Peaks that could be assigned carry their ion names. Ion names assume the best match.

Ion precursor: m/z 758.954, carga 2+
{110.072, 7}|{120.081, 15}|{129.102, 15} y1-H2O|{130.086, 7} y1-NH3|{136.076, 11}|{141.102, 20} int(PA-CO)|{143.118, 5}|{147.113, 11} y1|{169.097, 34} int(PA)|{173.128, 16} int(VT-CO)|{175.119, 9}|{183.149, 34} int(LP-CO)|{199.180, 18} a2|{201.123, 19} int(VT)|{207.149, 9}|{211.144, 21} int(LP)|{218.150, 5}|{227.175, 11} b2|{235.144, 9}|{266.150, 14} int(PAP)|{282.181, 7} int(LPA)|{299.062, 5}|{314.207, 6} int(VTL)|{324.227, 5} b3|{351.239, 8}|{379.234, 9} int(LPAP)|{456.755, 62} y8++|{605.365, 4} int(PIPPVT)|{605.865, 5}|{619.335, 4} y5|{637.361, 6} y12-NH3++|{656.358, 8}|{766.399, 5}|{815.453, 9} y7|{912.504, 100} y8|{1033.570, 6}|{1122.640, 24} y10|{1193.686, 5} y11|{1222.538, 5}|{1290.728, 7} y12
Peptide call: LLPAPIPPVTLEEK
Probability: 99%
Formula: C72H121N15O20 | Explained intensity: 81% | Backbone bonds with an ion: 7 of 13 | From protein: Glycerate kinase (GLYCTK, Q8IVS8) | Location: 182-195 | Order not fixed by the main ion series: P5-I6, P8-V9, T10-E13

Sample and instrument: The sample material stems from Homo sapiens. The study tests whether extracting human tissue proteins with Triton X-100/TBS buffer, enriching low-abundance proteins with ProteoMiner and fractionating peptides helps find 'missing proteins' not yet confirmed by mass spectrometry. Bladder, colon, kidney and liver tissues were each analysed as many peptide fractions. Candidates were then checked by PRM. Sample details: material: liver tissue; method: LC-MS/MS, Q Exactive HF. Fragment ions were generated by HCD.